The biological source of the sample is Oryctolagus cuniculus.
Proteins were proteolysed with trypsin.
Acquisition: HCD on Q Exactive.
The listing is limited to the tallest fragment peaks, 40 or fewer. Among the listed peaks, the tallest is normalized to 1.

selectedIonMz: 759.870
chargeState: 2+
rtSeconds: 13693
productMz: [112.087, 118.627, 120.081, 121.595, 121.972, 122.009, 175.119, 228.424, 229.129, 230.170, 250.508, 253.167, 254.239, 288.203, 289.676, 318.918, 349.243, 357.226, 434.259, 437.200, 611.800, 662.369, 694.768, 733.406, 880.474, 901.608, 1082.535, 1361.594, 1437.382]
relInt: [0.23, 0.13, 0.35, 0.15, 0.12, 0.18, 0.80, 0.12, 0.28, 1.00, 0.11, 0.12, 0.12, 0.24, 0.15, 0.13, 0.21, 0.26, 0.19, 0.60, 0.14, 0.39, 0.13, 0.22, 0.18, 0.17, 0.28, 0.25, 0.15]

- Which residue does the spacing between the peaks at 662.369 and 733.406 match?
  The interval measures 71.037 and matches alanine (A), residue mass 71.037.

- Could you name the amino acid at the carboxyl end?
  Arginine, R.

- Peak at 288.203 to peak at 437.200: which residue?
  The spacing of 148.997 matches cysteine (C) with methylthio (MMTS) blocking, whose residue mass is 148.997.

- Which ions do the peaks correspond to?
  {"immonium R-NH3": 112.087, "immonium F": 120.081, "y1": 175.119, "cleaved tag": 230.170, "y2": 288.203, "a1": 349.243, "b2": 434.259, "y3": 437.200, "b4": 662.369, "b5": 733.406, "b6": 880.474, "b8": 1082.535}

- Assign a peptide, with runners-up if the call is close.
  {"[TMT6plex]-FGVEAFSDC[Methylthio]LR": "firm, 99%"}

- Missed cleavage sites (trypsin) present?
  Missed sites: 0.